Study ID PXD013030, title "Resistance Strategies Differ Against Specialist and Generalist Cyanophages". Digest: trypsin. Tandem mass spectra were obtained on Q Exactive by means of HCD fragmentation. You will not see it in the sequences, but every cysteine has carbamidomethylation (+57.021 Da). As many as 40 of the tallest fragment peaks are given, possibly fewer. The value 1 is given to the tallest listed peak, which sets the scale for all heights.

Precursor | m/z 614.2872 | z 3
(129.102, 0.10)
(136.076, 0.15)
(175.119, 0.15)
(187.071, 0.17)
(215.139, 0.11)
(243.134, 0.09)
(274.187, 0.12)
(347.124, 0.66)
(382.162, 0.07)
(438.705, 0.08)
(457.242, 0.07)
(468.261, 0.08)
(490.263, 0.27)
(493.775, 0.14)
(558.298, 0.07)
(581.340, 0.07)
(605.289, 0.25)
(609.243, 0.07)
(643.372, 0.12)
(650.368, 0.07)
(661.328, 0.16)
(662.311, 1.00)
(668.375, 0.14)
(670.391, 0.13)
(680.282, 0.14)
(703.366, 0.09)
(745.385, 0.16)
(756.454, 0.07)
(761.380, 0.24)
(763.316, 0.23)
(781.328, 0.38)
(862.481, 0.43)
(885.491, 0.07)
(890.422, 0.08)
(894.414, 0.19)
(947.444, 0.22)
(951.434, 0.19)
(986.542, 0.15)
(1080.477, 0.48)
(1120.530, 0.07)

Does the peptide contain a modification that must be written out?
Yes, the peptide has deamidation on N12.

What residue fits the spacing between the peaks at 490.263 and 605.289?
The gap comes to 115.026. The residue that fits is asparagine (N) with deamidation, residue mass 115.027.

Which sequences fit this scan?
RECYATLGEVGN[Deamidated]SEVR - 0.99

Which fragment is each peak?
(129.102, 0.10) [n/a]
(136.076, 0.15) [immonium Y]
(175.119, 0.15) [y1]
(187.071, 0.17) [internal GE]
(215.139, 0.11) [internal TL]
(243.134, 0.09) [n/a]
(274.187, 0.12) [y2]
(347.124, 0.66) [n/a]
(382.162, 0.07) [b6-H2O^2+]
(438.705, 0.08) [b7-H2O^2+]
(457.242, 0.07) [n/a]
(468.261, 0.08) [n/a]
(490.263, 0.27) [y4]
(493.775, 0.14) [n/a]
(558.298, 0.07) [n/a]
(581.340, 0.07) [n/a]
(605.289, 0.25) [y5]
(609.243, 0.07) [b4]
(643.372, 0.12) [n/a]
(650.368, 0.07) [n/a]
(661.328, 0.16) [n/a]
(662.311, 1.00) [y6]
(668.375, 0.14) [n/a]
(670.391, 0.13) [n/a]
(680.282, 0.14) [b5]
(703.366, 0.09) [n/a]
(745.385, 0.16) [n/a]
(756.454, 0.07) [n/a]
(761.380, 0.24) [y7]
(763.316, 0.23) [b6-H2O]
(781.328, 0.38) [b6]
(862.481, 0.43) [n/a]
(885.491, 0.07) [n/a]
(890.422, 0.08) [y8]
(894.414, 0.19) [b7]
(947.444, 0.22) [y9]
(951.434, 0.19) [b8]
(986.542, 0.15) [n/a]
(1080.477, 0.48) [b9]
(1120.530, 0.07) [n/a]

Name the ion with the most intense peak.
m/z 662.311 is labelled y6, which refers to the last 6 residues (GNSEVR), charge 1+.

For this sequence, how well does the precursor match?
A theoretical m/z of 614.2880 puts the error at -1.3 ppm.

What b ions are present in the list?
b4, b5, b6, b7, b8 and b9.

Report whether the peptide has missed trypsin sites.
1, located after R1.